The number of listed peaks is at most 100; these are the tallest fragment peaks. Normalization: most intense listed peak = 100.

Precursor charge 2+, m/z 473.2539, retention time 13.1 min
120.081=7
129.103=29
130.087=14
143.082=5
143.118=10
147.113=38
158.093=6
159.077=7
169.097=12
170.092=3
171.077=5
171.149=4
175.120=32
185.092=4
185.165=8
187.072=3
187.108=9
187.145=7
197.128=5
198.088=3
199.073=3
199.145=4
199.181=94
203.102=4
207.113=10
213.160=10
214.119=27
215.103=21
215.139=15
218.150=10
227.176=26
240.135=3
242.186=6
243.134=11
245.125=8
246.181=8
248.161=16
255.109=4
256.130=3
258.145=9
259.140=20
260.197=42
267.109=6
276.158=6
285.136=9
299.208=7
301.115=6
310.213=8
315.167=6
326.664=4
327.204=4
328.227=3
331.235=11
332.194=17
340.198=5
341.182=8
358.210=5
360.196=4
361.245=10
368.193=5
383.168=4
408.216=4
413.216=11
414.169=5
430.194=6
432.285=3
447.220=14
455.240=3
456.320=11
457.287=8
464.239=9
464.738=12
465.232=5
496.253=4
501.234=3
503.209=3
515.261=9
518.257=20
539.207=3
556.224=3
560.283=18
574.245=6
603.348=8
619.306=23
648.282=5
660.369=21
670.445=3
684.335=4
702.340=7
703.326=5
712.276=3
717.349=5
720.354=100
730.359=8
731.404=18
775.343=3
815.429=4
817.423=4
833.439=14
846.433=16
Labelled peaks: 147.113: y1 +K, 218.150: y2 +A, 331.235: y3 +I, 432.285: y4 +T, 603.348: y7 +GGG, 660.369: y8 +G, 731.404: y9 +A, 846.433: y10 +D, 215.103: b2 +VD, 129.103: y1-H2O, 130.087: y1-NH3, 187.108: a2, 258.145: a3, 464.738: parent-NH3++
Candidate sequences:
1. VDAGGGGTIAK (prob. 0.99)
Modifications: none; Molecular formula: C39H68N12O15; Matched intensity: 20%; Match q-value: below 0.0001; Precursor neutral mass: 944.493 Da; Order taken from the database: none
Probable co-eluting peptide: IITTADNAK, 2+, precursor 473.76. Ions: 227.176: b2, 332.194: y3, 447.220: y4, 518.257: y5, 619.306: y6, 720.354: y7, 833.439: y8

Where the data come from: organism=Moorella thermoacetica ATCC 39073. Recorded for this sample: strain: ATCC 39073. Protein digestion was performed with trypsin. Peptides were fragmented with HCD and the spectra were recorded on Orbitrap Fusion Lumos.